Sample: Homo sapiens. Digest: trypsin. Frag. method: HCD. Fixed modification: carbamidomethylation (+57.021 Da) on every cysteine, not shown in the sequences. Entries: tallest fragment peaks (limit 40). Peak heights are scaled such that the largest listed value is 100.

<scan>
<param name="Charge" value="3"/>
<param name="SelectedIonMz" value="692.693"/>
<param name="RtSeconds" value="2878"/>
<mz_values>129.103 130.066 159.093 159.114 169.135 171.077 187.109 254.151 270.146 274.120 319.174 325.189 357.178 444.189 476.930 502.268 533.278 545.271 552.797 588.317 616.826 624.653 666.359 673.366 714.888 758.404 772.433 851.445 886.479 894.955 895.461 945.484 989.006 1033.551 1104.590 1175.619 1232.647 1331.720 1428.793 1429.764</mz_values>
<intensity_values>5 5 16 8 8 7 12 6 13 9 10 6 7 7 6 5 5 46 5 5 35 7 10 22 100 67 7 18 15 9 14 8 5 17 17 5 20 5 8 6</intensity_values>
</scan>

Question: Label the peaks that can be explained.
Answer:
159.093 immonium W
159.114 a2
187.109 b2
254.151 int PVG
270.146 b3-H2O
274.120 int SW
319.174 y3
325.189 int PVGA
357.178 b4-H2O
545.271 y5
552.797 y10²⁺
588.317 y11²⁺
616.826 y12²⁺
666.359 y13²⁺
673.366 y6
714.888 y14²⁺
758.404 y15²⁺
772.433 y7
851.445 y16²⁺
886.479 y8
894.955 y17²⁺
895.461 y17²⁺ isotope
945.484 y18²⁺
989.006 y19²⁺
1033.551 y9
1104.590 y10
1175.619 y11
1232.647 y12
1331.720 y13

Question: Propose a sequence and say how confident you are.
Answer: VSTSWSPVGAAFNVKPQ(+0.98)GSR (0.99)

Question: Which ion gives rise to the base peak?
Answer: For m/z 714.888, the assignment is y14²⁺: the last 14 residues (PVGAAFNVKPQGSR), charge 2+.

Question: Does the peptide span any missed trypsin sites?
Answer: Missed sites: 0.

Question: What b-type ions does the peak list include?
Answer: b2.

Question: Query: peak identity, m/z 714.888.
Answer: m/z: 714.888 | Ion: y14²⁺ | Description: the last 14 residues (PVGAAFNVKPQGSR), charge 2+